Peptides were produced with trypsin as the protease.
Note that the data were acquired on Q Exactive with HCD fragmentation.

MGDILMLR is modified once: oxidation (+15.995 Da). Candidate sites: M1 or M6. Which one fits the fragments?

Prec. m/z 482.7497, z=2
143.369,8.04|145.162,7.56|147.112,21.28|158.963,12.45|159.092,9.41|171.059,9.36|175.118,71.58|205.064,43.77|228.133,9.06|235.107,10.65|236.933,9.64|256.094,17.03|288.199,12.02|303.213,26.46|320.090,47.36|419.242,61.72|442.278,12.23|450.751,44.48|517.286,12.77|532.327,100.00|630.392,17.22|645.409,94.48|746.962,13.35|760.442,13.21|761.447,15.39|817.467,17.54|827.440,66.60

The site that agrees with y3 at 419.242, y4 at 532.327 and y5 at 645.409 is M1 and not M6. It sits on M1: M(+15.99)GDILMLR.

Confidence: confident, 99%
Assigned peaks:
y1	175.12
b2	205.06
b3-CH4SO	256.09
y2	288.20
b3	320.09
y3	419.24
prec-CH4SO++	450.75
y4	532.33
y5	645.41
y6	760.44